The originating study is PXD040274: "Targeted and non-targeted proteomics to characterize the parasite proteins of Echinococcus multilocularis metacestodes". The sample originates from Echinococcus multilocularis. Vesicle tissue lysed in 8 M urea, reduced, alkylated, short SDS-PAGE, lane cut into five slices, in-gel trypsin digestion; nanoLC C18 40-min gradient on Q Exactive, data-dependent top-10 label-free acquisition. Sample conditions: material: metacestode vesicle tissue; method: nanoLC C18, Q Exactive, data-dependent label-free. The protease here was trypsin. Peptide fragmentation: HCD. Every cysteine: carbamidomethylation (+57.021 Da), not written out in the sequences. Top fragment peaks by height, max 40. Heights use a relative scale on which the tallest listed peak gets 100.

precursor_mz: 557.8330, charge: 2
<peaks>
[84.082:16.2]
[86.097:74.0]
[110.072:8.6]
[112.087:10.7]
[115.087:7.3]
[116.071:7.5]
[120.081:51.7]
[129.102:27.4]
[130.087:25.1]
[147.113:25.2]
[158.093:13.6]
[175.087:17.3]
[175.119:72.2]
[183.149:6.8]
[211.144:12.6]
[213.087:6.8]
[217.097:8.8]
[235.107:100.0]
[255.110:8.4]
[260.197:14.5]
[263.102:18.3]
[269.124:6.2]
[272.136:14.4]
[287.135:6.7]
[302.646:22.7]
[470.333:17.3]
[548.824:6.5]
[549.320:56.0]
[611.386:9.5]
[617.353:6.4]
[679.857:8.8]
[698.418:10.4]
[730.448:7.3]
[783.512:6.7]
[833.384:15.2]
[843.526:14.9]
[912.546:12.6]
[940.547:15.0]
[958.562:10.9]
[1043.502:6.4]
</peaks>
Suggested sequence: RDILISLER (very strong, 99%)
Formula: C48H87N15O15 | Matched intensity: 44% | Bonds covered: 7 of 8 | Protein's organism: Echinococcus multilocularis | Measured neutral mass: 1113.651 Da
What each peak is:
86.097,immonium L/I
112.087,immonium R-NH3
158.093,y1-NH3+
175.119,y1+
255.110,b2-NH3+
272.136,b2+
287.135,y2-NH3+
548.824,parent-H2O++
549.320,parent-NH3++
611.386,b5+
617.353,y5+
698.418,b6+
730.448,y6+
843.526,y7+
912.546,a8+
940.547,b8+
958.562,y8+